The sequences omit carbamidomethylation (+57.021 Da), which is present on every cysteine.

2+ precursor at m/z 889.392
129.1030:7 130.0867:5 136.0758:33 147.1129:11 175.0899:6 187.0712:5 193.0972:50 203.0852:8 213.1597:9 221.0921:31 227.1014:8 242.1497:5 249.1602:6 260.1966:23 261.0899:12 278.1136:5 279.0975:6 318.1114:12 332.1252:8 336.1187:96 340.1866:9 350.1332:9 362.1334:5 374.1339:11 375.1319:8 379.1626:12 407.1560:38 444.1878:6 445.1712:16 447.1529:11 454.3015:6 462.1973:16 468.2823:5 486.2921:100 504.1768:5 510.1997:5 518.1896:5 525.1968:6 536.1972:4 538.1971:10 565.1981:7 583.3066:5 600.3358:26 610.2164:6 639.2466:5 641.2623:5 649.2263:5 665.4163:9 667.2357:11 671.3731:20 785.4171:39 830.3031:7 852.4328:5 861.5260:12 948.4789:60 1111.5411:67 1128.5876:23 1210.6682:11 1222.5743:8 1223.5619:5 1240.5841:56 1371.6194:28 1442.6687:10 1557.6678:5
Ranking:
1) GYDAMEYYNANPELK [near certain]
Mods: none
Calculated mass: 1776.7665 Da
Matched intensity: 82%
Backbone bonds with an ion: 12 of 14
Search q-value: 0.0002
Protein match: Alpha-1,4 glucan phosphorylase (PSYICH_LOCUS817, A0A9P0CIF6)
Location: 726-740
Protein's organism: Psylliodes chrysocephalus
Stretches of unproven order: G1-Y2, P12-E13
Annotation:
129.1030 7 y1-H2O+
130.0867 5 y1-NH3+
136.0758 33 Y immonium
147.1129 11 y1+
175.0899 6 internal AM-CO
187.0712 5 internal DA
193.0972 50 a2+
203.0852 8 internal AM
213.1597 9 ?
221.0921 31 b2+
227.1014 8 internal PE
242.1497 5 ?
249.1602 6 ?
260.1966 23 y2+
261.0899 12 internal ME
278.1136 5 internal YN
279.0975 6 internal YD
318.1114 12 b3-H2O+
332.1252 8 internal AME
336.1187 96 b3+
340.1866 9 internal PEL
350.1332 9 internal YDA
362.1334 5 ?
374.1339 11 ?
375.1319 8 ?
379.1626 12 a4+
407.1560 38 b4+
444.1878 6 ?
445.1712 16 ?
447.1529 11 internal DAME
454.3015 6 ?
462.1973 16 ?
468.2823 5 y4-H2O+
486.2921 100 y4+
504.1768 5 ?
510.1997 5 a5+
518.1896 5 ?
525.1968 6 ?
536.1972 4 ?
538.1971 10 b5+
565.1981 7 ?
583.3066 5 y5-NH3+
600.3358 26 y5+
610.2164 6 ?
639.2466 5 a6+
641.2623 5 ?
649.2263 5 b6-H2O+
665.4163 9 ?
667.2357 11 b6+
671.3731 20 y6+
785.4171 39 y7+
830.3031 7 b7+
852.4328 5 ?
861.5260 12 ?
948.4789 60 y8+
1111.5411 67 y9+
1128.5876 23 ?
1210.6682 11 ?
1222.5743 8 y10-H2O+
1223.5619 5 y10-NH3+
1240.5841 56 y10+
1371.6194 28 y11+
1442.6687 10 y12+
1557.6678 5 ?

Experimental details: Species: Psylliodes chrysocephalus. Sample details: material: whole body, adult females (pool of 4). Peptides were generated by digestion with trypsin. The mass spectrometer used was Q Exactive, with HCD as the fragmentation method.